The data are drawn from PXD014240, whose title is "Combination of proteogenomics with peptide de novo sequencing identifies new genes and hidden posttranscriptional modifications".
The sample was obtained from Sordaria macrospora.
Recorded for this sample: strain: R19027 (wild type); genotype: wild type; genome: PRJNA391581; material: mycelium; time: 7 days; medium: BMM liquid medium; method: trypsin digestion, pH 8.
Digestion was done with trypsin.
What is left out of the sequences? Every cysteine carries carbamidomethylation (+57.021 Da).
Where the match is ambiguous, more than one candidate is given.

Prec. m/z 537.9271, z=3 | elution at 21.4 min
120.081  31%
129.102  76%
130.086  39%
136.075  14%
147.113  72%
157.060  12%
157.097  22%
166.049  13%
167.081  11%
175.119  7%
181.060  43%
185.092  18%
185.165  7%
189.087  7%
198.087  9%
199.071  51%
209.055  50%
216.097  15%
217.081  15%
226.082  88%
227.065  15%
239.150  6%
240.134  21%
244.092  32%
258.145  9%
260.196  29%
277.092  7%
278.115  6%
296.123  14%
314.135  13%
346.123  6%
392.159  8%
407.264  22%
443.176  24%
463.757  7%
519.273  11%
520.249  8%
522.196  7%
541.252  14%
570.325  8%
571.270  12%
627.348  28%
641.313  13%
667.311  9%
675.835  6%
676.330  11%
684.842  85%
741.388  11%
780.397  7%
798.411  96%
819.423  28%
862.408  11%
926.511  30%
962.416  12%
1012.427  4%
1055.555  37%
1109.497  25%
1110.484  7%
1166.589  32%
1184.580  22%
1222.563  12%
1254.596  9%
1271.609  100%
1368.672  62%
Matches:
- ENPSEEKGNGYFIK | high
Chemical formula: C71H106N18O25; Monoisotopic mass: 1610.7577 Da; Precursor error: +1.1 ppm; Share of listed intensity explained: 79%; Bond coverage: 12 of 13; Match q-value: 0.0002; Cleavage: one end was not made by the enzyme; Order not shown by the fragments: E1-N2
Identified fragments:
120.081  31% "imm(F)"
129.102  76% "y1-H2O"
130.086  39% "y1-NH3"
136.075  14% "imm(Y)"
147.113  72% "y1"
157.060  12% "?"
157.097  22% "int(PS-CO)"
166.049  13% "?"
167.081  11% "int(PS-H2O)"
175.119  7% "?"
181.060  43% "?"
185.092  18% "int(PS)"
185.165  7% "?"
189.087  7% "int(SE-CO)"
198.087  9% "?"
199.071  51% "int(SE-H2O)"
209.055  50% "?"
216.097  15% "a2"
217.081  15% "int(SE)"
226.082  88% "b2-H2O"
227.065  15% "b2-NH3"
239.150  6% "?"
240.134  21% "int(EK-H2O)"
244.092  32% "b2"
258.145  9% "int(EK)"
260.196  29% "y2"
277.092  7% "?"
278.115  6% "?"
296.123  14% "int(PSE-H2O)"
314.135  13% "int(PSE)"
346.123  6% "int(SEE)"
392.159  8% "?"
407.264  22% "y3"
443.176  24% "int(PSEE)"
463.757  7% "y8++"
519.273  11% "y9-H2O++"
520.249  8% "?"
522.196  7% "?"
541.252  14% "?"
570.325  8% "y4"
571.270  12% "int(PSEEK)"
627.348  28% "y5"
641.313  13% "?"
667.311  9% "?"
675.835  6% "y12-H2O++"
676.330  11% "y12-NH3++"
684.842  85% "y12++"
741.388  11% "y6"
780.397  7% "?"
798.411  96% "y7"
819.423  28% "?"
862.408  11% "?"
926.511  30% "y8"
962.416  12% "?"
1012.427  4% "?"
1055.555  37% "y9"
1109.497  25% "?"
1110.484  7% "?"
1166.589  32% "y10-H2O"
1184.580  22% "y10"
1222.563  12% "?"
1254.596  9% "y11-NH3"
1271.609  100% "y11"
1368.672  62% "y12"